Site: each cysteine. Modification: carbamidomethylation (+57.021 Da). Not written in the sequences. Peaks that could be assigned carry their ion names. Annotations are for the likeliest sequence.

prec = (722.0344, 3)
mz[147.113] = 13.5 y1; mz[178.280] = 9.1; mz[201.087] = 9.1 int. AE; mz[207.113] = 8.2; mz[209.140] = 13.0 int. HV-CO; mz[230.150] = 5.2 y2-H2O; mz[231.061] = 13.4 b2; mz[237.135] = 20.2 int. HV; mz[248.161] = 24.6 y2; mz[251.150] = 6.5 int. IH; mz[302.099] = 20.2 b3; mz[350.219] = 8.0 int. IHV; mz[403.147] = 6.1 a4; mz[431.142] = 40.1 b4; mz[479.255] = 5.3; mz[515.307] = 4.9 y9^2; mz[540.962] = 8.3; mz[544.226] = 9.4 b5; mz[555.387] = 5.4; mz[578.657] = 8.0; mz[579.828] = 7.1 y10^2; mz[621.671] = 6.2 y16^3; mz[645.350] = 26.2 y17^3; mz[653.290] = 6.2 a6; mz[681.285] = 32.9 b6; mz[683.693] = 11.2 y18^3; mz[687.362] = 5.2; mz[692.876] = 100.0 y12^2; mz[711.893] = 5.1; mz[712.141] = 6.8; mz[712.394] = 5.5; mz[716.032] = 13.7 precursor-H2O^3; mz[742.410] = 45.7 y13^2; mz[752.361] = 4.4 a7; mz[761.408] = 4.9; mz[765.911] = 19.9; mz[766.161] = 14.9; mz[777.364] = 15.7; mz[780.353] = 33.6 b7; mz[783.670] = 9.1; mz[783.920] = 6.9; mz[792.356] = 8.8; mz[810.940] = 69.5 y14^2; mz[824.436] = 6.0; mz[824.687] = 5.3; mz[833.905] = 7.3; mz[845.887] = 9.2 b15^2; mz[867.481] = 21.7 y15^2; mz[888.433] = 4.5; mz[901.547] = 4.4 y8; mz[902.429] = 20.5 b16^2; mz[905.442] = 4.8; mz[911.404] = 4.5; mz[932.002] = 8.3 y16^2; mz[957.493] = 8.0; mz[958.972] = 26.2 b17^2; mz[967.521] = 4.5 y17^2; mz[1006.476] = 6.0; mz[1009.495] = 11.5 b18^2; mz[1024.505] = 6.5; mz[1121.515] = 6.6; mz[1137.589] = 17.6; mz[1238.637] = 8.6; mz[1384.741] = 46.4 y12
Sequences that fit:
1. DDAEIHVPEEQAARELITK, very high, 99%
Modified residues: none
Molecular formula: C92H150N26O34
Mass error: +0.3 ppm
Source protein: DENN domain-containing protein 4C (DENND4C, Q5VZ89)
Position in protein: 928-946
Taxon: Homo sapiens
Precursor neutral mass: 2163.081 Da
Stretches of unproven order: P8-E9, A12-E15

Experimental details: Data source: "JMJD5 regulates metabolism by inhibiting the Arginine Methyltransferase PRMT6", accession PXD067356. The study's record names Homo sapiens and Mus musculus. Sample conditions: genotype: JMJD5 wild type. Proteins were digested with trypsin. Instrument and fragmentation method: Orbitrap Fusion Lumos, HCD.